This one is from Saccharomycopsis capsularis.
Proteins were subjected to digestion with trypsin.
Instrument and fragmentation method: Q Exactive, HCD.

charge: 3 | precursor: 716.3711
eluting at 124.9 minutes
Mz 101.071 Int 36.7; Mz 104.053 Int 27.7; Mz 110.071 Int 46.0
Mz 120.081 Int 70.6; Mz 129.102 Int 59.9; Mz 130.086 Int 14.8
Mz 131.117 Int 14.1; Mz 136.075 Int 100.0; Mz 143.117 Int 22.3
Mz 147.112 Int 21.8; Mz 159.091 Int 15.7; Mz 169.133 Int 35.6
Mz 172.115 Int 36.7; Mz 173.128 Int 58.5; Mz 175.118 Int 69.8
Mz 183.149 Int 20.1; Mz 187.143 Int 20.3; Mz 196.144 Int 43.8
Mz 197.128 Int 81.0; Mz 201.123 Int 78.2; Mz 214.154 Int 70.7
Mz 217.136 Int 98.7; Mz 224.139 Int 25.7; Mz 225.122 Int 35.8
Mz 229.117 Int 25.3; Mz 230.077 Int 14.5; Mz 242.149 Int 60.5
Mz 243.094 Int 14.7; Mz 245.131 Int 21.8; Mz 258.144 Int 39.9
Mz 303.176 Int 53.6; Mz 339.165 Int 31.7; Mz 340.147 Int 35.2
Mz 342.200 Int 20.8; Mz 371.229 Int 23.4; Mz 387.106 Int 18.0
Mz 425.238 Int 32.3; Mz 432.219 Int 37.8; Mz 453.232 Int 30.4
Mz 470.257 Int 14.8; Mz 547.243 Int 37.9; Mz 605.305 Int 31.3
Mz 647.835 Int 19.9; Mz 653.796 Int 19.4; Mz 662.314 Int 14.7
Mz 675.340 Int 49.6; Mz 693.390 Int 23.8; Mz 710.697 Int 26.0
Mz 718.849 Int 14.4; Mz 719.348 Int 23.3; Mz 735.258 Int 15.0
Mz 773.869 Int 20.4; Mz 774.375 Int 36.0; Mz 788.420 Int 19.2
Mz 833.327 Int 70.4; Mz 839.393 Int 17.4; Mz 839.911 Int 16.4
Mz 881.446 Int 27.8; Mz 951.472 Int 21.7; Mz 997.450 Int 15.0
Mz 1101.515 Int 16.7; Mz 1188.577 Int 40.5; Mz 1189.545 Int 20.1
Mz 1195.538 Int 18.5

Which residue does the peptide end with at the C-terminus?
Arginine, i.e. R.

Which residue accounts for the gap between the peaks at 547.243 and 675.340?
A residue mass of 128.095, that of lysine (K), matches the observed gap of 128.097.

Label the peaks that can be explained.
a1 101.071, imm(Y) 136.075, y1 175.118, int LD-CO 201.123, a2 214.154, b2-H2O 224.139, b2-NH3 225.122, int LD 229.117, b2 242.149, y2 303.176, b3-H2O 339.165, b3-NH3 340.147, int LDL 342.200, y3 432.219, b4-NH3 453.232, b4 470.257, y4 547.243, y10-NH3++ 653.796, y10++ 662.314, y5 675.340, b6-H2O 693.390, parent-NH3+++ 710.697, y11++ 718.849, y11++ isotope 719.348, y12-H2O++ 773.869, y12-NH3++ 774.375, y6 788.420, y7 951.472, y9 1195.538

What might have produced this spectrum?
QLDLLQLQEDYIKDEQR
Conf.: 99%

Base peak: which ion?
Ion imm(Y) is the peak at m/z 136.075: the immonium ion of tyrosine.

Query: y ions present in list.
y1, y2, y3, y4, y5, y6, y7, y9, y10 and y11.